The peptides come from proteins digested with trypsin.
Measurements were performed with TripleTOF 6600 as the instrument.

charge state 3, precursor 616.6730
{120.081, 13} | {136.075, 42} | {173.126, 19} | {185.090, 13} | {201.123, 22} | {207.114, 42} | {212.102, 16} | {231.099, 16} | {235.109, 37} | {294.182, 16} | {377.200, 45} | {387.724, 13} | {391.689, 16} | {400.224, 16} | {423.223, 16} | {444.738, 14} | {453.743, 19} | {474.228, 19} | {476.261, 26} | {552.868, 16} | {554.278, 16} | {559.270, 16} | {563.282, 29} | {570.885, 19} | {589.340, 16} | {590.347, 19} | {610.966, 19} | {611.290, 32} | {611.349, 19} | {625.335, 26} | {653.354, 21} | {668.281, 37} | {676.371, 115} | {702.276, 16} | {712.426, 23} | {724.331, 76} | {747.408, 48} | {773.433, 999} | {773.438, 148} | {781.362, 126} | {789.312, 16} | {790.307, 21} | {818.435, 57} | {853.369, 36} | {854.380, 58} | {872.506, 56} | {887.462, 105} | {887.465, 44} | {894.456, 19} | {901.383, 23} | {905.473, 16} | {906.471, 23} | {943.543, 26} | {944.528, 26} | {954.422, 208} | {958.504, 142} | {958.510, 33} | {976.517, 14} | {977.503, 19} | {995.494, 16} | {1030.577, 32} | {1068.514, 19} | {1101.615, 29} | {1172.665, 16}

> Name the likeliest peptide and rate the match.
YAVASAIAASAVPSIVMAR 0.99

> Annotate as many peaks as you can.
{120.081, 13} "?" | {136.075, 42} "imm(Y)" | {173.126, 19} "?" | {185.090, 13} "?" | {201.123, 22} "internal-SI" | {207.114, 42} "a2" | {212.102, 16} "?" | {231.099, 16} "?" | {235.109, 37} "b2" | {294.182, 16} "?" | {377.200, 45} "y3" | {387.724, 13} "?" | {391.689, 16} "?" | {400.224, 16} "?" | {423.223, 16} "?" | {444.738, 14} "?" | {453.743, 19} "?" | {474.228, 19} "b5-H2O" | {476.261, 26} "y4" | {552.868, 16} "?" | {554.278, 16} "?" | {559.270, 16} "?" | {563.282, 29} "b6" | {570.885, 19} "?" | {589.340, 16} "?" | {590.347, 19} "?" | {610.966, 19} "?" | {611.290, 32} "?" | {611.349, 19} "?" | {625.335, 26} "?" | {653.354, 21} "?" | {668.281, 37} "?" | {676.371, 115} "b7" | {702.276, 16} "?" | {712.426, 23} "?" | {724.331, 76} "?" | {747.408, 48} "b8" | {773.433, 999} "y7" | {773.438, 148} "?" | {781.362, 126} "?" | {789.312, 16} "?" | {790.307, 21} "?" | {818.435, 57} "b9" | {853.369, 36} "?" | {854.380, 58} "?" | {872.506, 56} "y8" | {887.462, 105} "b10-H2O" | {887.465, 44} "?" | {894.456, 19} "?" | {901.383, 23} "?" | {905.473, 16} "b10" | {906.471, 23} "?" | {943.543, 26} "y9" | {944.528, 26} "?" | {954.422, 208} "?" | {958.504, 142} "b11-H2O" | {958.510, 33} "?" | {976.517, 14} "b11" | {977.503, 19} "?" | {995.494, 16} "?" | {1030.577, 32} "y10" | {1068.514, 19} "?" | {1101.615, 29} "y11" | {1172.665, 16} "y12"
Probably mixed in: EAHGIC[Carbamidomethyl]ILTEWDEFK/3 at m/z 616.63, with y2 294.18, y3 423.22, b6 668.28, y5 724.33, b8 894.46, y7 954.42